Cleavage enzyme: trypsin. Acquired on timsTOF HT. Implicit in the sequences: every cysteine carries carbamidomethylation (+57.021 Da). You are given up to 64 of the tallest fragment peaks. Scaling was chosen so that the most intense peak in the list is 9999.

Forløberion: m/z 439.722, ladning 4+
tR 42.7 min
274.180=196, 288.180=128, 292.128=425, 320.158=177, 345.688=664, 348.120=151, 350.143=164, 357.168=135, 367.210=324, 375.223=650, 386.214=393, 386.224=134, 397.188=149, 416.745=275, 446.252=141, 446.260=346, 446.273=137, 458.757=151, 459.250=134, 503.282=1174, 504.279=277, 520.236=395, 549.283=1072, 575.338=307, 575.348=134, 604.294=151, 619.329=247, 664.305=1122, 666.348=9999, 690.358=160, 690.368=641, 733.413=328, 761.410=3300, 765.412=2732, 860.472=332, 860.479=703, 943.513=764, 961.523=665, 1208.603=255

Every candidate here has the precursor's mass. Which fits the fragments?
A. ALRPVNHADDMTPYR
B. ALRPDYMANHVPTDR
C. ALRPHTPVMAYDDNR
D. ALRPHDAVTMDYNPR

Answer: D (ALRPHDAVTMDYNPR). How many b and y ions does each candidate match? 0 for A, 0 for B, 2 for C and 10 for D.

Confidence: confident, 99%
Annotated peaks: 345.688: b6 2+; 348.120: TMD internal; 350.143: PHD internal; 386.214: y3; 549.283: y4; 575.338: b5; 604.294: b11 2+; 664.305: y5; 690.368: b6; 733.413: a7; 761.410: b7; 860.472: b8; 943.513: b9-H2O; 961.523: b9